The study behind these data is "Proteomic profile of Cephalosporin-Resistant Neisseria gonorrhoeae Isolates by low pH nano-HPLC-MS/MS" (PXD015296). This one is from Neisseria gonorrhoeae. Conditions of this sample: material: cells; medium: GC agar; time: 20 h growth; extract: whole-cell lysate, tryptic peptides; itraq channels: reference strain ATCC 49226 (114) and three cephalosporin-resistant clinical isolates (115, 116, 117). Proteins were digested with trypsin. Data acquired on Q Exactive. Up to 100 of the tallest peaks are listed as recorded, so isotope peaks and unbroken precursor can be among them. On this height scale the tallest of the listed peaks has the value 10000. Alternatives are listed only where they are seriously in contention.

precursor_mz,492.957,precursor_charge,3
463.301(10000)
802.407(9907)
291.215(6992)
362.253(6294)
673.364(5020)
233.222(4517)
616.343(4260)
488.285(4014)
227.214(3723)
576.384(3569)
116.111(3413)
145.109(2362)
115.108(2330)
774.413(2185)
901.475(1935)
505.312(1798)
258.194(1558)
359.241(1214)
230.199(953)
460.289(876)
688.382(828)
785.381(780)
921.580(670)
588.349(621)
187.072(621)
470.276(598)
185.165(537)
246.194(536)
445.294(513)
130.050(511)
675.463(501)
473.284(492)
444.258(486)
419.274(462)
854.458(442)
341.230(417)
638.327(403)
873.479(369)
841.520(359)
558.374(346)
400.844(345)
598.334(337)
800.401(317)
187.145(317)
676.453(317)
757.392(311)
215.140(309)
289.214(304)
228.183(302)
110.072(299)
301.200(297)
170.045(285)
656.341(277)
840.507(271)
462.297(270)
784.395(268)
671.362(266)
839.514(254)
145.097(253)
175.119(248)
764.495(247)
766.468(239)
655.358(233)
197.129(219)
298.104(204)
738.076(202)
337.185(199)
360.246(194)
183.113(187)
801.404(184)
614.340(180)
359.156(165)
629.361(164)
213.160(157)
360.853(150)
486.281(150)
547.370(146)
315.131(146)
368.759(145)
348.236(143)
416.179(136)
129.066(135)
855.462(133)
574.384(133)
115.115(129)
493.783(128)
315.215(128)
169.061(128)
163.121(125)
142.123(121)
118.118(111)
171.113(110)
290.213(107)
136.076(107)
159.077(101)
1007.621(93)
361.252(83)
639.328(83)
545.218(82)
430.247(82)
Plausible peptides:
1) (itraq4)-ITEQGEVITAK(itraq4) (firm)
Formula: C59[13C]6H113N15[15N]2O21; Calculated monoisotopic mass: 1475.8439 Da; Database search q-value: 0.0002; Species: Neisseria gonorrhoeae
Matched peaks: tag reporter 115.108, tag reporter 115.115, tag reporter 116.111, cleaved tag 145.109, int(GE-CO) 159.077, int(GE-H2O) 169.061, int(VI-CO) 185.165, int(GE) 187.072, int(IT-CO) 187.145, int(IT-H2O) 197.129, int(VI) 213.160, int(IT) 215.140, a1 230.199, b1 258.194, y1 291.215, int(EQG) 315.131, b2-H2O 341.230, int(TEQ) 359.156, b2 359.241, b2 isotope 360.246, b2 2nd isotope 361.252, y2 362.253, int(TEQG) 416.179, y3-H2O 445.294, a3 460.289, y3 463.301, b3-H2O 470.276, b3 488.285, y4-H2O 558.374, y4 576.384, a4 588.349, b4-H2O 598.334, b4 616.343, b5-H2O 655.358, b5-NH3 656.341, b5 673.364, a6 774.413, b6-H2O 784.395, b6-NH3 785.381, b6 802.407, a7 873.479, b7 901.475